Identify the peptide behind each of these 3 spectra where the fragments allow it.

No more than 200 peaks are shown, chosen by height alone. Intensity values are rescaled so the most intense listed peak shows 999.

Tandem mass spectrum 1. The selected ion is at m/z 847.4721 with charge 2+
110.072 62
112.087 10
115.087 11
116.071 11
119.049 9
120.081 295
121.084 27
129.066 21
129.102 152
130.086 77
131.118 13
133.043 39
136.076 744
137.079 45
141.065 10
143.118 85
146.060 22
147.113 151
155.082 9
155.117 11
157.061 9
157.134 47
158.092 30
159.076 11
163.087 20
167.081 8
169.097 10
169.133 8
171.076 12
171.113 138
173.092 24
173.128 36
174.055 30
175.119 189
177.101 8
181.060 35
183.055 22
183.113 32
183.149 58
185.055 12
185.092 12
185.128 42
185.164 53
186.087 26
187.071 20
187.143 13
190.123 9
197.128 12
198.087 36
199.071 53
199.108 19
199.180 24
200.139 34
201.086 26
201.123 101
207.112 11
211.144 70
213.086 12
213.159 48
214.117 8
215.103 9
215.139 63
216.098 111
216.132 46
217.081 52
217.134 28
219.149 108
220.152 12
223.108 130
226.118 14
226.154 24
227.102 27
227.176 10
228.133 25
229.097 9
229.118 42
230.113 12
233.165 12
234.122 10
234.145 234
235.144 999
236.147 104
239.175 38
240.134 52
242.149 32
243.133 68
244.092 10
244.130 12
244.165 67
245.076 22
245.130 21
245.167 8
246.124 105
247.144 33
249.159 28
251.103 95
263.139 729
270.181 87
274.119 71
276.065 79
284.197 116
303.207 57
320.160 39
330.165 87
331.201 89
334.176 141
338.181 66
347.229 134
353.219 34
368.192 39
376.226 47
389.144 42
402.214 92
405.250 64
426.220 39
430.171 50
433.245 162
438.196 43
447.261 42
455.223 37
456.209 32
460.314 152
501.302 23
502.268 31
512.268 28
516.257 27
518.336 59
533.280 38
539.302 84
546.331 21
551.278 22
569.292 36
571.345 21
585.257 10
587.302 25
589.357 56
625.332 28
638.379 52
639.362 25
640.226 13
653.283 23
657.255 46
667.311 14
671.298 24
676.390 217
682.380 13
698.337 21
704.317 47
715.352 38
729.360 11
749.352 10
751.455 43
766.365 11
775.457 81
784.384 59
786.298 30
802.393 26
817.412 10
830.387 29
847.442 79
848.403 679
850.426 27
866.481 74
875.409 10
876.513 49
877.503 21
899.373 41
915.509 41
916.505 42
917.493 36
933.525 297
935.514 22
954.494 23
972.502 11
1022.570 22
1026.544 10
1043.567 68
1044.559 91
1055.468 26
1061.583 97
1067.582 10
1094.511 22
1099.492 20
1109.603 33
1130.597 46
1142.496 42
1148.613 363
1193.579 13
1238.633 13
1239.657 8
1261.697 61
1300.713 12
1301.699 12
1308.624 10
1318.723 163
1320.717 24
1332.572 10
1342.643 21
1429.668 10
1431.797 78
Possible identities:
#1 YVLGLSQGTVSELLSK - 99%
Modifications: none
Molecular formula: C76H128N18O25
Calculated mass: 1692.9298 Da
Matched intensity: 56%
Bonds covered: 13 of 15
Neutral mass: 1692.930 Da
Peak identities: y1-H2O 129.102, y1-NH3 130.086, imm(Y) 136.076, imm(Y) M+1 137.079, int. GT-H2O 141.065, int. LG-CO 143.118, y1 147.113, int. QG-CO 158.092, int. GT 159.076, int. LG 171.113, int. LS-CO 173.128, int. LS-H2O 183.113, int. VL-CO 185.164, int. QG 186.087, int. SQ-H2O 198.087, int. SE-H2O 199.071, int. LL-CO 199.180, int. LS 201.123, int. VL 213.159, int. EL-CO 215.139, int. SQ 216.098, y2-H2O 216.132, int. SE 217.081, int. LL 227.176, y2 234.145, a2 235.144, a2 M+1 236.147, int. EL 243.133, b2-H2O 245.130, b2 263.139, int. VLG 270.181, int. LGL 284.197, int. SEL 330.165, y3 347.229, b3 376.226, a4 405.250, b4 433.245, y4 460.314, a5 518.336, b5 546.331, y5-H2O 571.345, y5 589.357, y6 676.390, y7 775.457, y9-H2O 915.509, y9-NH3 916.505, y9 933.525, y10-H2O 1043.567, y10-NH3 1044.559, y10 1061.583, y11-H2O 1130.597, y11 1148.613, y12 1261.697, y13-H2O 1300.713, y13-NH3 1301.699, y13 1318.723, y14 1431.797

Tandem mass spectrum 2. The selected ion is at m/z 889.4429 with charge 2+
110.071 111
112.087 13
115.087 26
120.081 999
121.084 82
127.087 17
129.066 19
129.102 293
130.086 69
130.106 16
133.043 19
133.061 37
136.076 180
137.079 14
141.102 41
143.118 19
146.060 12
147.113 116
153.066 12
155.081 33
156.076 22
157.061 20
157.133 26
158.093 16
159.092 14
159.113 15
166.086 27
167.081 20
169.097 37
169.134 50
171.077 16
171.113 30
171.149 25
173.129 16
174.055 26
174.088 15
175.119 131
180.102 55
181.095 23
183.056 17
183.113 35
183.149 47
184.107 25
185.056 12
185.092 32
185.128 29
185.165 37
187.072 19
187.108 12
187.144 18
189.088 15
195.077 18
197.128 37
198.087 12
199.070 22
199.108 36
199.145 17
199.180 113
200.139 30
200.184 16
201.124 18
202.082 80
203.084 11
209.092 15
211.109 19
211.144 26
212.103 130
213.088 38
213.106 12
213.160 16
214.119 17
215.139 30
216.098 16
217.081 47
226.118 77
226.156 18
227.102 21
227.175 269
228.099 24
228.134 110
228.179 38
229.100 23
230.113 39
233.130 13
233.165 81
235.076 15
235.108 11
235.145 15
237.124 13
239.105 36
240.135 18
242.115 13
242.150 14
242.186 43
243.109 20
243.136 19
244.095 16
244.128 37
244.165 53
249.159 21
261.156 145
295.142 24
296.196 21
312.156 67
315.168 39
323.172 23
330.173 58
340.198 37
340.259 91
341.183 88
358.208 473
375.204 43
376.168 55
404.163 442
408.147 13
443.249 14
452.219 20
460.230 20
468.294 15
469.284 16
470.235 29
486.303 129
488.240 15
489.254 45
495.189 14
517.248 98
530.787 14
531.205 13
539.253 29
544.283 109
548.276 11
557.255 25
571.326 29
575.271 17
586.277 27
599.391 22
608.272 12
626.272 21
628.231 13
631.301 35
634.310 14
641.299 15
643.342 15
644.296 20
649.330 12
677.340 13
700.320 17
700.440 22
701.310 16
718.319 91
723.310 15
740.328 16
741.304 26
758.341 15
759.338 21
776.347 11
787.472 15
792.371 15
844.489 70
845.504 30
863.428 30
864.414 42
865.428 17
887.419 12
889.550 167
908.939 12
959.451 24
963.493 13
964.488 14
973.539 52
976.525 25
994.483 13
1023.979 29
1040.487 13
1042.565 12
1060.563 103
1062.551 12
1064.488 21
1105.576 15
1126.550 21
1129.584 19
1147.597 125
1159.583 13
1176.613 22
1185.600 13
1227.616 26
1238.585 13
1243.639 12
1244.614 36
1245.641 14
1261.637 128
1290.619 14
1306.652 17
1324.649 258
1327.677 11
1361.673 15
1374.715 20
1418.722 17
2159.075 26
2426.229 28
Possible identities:
#1 C(pyrocam)LFLNSSEGSTLKPNK - 70%
#2 anything else - 30%
Neutral mass: 1776.871 Da
Peak identities: imm(F) 120.081, imm(F) M+1 121.084, y1-H2O 129.102, y1-NH3 130.086, y1-H2O M+1 130.106, y1 147.113, int. ST-H2O 171.077, int. NS-CO 174.088, int. PN-CO 184.107, int. EG 187.072, int. TL-CO 187.144, int. ST 189.088, int. TL-H2O 197.128, int. SE-H2O 199.070, int. LN-CO 200.139, int. NS 202.082, int. NS M+1 203.084, int. PN 212.103, int. PN M+1 213.106, int. TL 215.139, int. SE 217.081, int. KP 226.156, int. LN 228.134, int. LK 242.186, y2-NH3 244.128, y2 261.156, int. LNS 315.168, y3-H2O 340.198, y3-NH3 341.183, y3 358.208, int. FLN 375.204, a3 376.168, b3 404.163, y4-H2O 468.294, y4 486.303, a4 489.254, b4 517.248, y10^2 530.787, y5 599.391, y6 700.440, b6 718.319, y7 787.472, y8 844.489, y9 973.539, y10 1060.563, y11-H2O 1129.584, y11 1147.597, y12-H2O 1243.639, y12-NH3 1244.614, y12 1261.637, y13 1374.715

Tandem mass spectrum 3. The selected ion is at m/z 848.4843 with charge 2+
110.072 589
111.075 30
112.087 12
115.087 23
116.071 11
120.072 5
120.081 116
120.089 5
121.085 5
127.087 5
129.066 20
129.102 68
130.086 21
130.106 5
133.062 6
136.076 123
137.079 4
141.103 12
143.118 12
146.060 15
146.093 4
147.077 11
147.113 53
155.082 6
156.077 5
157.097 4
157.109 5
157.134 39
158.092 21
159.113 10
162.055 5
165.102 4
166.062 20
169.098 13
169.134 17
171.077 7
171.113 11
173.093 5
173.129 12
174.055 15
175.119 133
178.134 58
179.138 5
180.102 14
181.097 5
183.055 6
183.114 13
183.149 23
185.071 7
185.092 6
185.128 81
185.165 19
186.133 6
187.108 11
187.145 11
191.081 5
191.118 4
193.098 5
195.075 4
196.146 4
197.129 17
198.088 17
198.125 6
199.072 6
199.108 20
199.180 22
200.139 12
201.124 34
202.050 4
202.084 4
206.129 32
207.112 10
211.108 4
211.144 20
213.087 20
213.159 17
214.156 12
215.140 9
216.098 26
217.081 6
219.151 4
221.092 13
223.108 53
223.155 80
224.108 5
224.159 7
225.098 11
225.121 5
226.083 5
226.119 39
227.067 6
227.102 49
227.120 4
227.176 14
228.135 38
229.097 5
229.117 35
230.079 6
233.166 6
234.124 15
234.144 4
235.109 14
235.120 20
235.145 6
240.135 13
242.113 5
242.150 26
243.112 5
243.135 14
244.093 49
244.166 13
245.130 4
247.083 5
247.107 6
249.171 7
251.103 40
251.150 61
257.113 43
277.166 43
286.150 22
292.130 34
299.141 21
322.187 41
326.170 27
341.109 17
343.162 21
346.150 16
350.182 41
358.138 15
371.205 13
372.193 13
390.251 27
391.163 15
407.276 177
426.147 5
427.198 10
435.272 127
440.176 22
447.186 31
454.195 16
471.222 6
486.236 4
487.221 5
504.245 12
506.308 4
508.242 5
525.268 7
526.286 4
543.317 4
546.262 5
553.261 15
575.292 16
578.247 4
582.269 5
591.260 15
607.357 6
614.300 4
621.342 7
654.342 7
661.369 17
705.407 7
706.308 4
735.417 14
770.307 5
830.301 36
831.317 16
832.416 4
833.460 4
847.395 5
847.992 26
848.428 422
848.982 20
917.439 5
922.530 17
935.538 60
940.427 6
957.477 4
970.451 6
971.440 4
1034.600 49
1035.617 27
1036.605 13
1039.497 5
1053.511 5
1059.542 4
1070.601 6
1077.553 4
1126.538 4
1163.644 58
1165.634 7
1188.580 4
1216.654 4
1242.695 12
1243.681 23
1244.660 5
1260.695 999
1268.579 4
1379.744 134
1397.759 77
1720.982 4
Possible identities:
#1 LALHPEVSLQTLAFR with an M+1 precursor - 99%
Modifications: none
Molecular formula: C78H127N21O21
Calculated mass: 1693.9515 Da
Matched intensity: 57%
Bonds covered: 11 of 14
Neutral mass: 1694.954 Da (M+1 peak)
Peak identities: imm(H) 110.072, imm(H) M+1 111.075, imm(R-NH3) 112.087, imm(F) 120.081, imm(F) M+1 121.085, y1-H2O 157.109, a2 157.134, y1-NH3 158.092, int. VS-CO 159.113, int. VS-H2O 169.098, int. SL-CO 173.129, y1 175.119, int. SL-H2O 183.114, b2 185.128, b2 M+1 186.133, int. VS 187.108, int. TL-CO 187.145, int. TL-H2O 197.129, int. PE-CO 199.108, int. SL 201.124, int. EV-H2O 211.108, int. LQ-CO 214.156, int. TL 215.140, int. LH-CO 223.155, int. LH-CO M+1 224.159, int. PE 227.102, int. EV 229.117, int. HP 235.120, int. LQ 242.150, int. LH 251.150, y2 322.187, int. PEV 326.170, a4 407.276, b4 435.272, y4 506.308, int. PEVSL 526.286, y5 607.357, int. PEVSLQ 654.342, b6 661.369, y6 735.417, y8 935.538, y9 1034.600, b10-H2O 1070.601, y10 1163.644, y11-H2O 1242.695, y11-NH3 1243.681, y11 1260.695, y12-H2O 1379.744, y12 1397.759

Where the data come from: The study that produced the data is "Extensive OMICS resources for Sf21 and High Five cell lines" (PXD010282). The study's record names Spodoptera frugiperda and Trichoplusia ni. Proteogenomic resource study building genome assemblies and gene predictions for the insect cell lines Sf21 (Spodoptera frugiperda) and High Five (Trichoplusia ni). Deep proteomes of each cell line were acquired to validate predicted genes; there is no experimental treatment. Protease: trypsin. Fragments with a clear isotope pattern were recalculated as singly charged ions.